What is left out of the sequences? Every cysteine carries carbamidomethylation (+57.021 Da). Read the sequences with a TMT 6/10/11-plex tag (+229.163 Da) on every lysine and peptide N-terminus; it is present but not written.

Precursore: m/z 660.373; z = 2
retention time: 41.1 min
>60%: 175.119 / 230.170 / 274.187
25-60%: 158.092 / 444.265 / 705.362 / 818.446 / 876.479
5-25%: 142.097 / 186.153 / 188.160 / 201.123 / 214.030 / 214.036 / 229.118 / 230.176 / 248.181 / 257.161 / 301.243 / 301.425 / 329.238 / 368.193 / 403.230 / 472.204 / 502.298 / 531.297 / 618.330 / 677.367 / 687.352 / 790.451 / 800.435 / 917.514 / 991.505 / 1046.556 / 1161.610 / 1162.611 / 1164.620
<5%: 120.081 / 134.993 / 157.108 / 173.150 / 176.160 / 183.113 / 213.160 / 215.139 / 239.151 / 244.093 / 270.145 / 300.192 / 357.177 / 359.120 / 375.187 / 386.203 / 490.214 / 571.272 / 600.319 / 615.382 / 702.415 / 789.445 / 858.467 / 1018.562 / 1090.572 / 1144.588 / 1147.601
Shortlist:
  VDSSSLVEVR (0.99)
Explained intensity: 79% | Protein match: Ephrin type-A receptor 6 (Epha6, Q62413) | Protein positions: 223-232 | Precursor neutral mass: 1318.731 Da | Order not shown by the fragments: none
Fragment ions: 157.108 y1-H2O, 158.092 y1-NH3, 175.119 y1, 183.113 internal SL-H2O, 201.123 internal SL, 213.160 internal LV, 229.118 internal VE, 230.170 intact tag, 257.161 y2-NH3, 274.187 y2, 300.192 internal SLV, 301.243 a1, 329.238 b1, 375.187 internal SSSL, 386.203 y3-NH3, 403.230 y3, 444.265 b2, 502.298 y4, 531.297 b3, 600.319 b4-H2O, 615.382 y5, 618.330 b4, 677.367 a5, 687.352 b5-H2O, 702.415 y6, 705.362 b5, 789.445 y7, 790.451 a6, 800.435 b6-H2O, 818.446 b6, 858.467 y8-H2O, 876.479 y8, 917.514 b7, 991.505 y9, 1018.562 a8, 1046.556 b8

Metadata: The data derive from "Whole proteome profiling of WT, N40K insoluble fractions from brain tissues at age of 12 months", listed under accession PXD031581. The sample was obtained from Mus musculus. Conditions of this sample: run type: fraction series; material: hippocampus; time: 12 months of age; extract: RIPA-insoluble fraction (8 M urea, 2% SDS); tmt mix: wild type and N40K transgenic; fraction: 34. Enzymatic digestion was performed using trypsin. Precursors were fragmented using HCD; instrument: Q Exactive HF.